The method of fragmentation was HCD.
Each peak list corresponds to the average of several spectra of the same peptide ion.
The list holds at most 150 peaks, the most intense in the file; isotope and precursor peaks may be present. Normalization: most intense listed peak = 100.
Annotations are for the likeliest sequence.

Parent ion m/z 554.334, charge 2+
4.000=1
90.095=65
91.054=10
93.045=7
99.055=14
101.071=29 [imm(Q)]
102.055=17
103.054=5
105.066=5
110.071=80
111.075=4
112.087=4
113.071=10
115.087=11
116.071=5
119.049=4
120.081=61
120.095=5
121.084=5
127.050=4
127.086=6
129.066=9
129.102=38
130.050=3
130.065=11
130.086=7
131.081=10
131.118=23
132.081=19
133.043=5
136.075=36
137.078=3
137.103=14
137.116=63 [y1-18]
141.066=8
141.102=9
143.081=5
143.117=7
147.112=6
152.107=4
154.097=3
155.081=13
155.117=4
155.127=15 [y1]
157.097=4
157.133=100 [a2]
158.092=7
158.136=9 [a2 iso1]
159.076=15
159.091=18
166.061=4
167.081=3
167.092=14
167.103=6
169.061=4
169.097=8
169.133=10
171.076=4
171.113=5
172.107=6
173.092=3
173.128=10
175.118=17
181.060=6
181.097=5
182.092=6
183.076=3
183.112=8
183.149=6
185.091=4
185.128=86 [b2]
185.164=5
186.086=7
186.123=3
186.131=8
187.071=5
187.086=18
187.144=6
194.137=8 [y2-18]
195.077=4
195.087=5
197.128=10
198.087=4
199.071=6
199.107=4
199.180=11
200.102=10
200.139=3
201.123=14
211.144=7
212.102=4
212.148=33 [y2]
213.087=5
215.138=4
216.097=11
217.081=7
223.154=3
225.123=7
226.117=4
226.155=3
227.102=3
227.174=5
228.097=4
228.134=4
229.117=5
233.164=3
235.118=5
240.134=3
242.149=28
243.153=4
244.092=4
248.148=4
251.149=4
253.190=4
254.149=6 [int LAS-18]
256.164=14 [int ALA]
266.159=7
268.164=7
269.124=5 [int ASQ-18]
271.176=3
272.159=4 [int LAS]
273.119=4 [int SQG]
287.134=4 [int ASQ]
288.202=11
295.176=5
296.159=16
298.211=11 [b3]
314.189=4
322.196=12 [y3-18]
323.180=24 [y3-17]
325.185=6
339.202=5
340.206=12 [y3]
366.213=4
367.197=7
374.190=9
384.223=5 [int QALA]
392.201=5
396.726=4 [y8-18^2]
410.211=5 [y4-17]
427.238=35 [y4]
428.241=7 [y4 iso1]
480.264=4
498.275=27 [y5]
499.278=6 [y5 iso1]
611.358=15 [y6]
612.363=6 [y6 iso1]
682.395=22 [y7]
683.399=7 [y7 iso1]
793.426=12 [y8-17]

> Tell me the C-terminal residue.
Lysine, written K.

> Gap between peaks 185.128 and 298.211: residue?
It works out to 113.083, which fits leucine or isoleucine (L/I) (residue mass 113.084).

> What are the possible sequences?
ALLQALASQGK(+8.01), 99%

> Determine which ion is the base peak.
It is a2 at m/z 157.133: the first 2 residues (AL), charge 1+, minus CO.

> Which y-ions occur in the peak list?
y1, y2, y3, y4, y5, y6 and y7.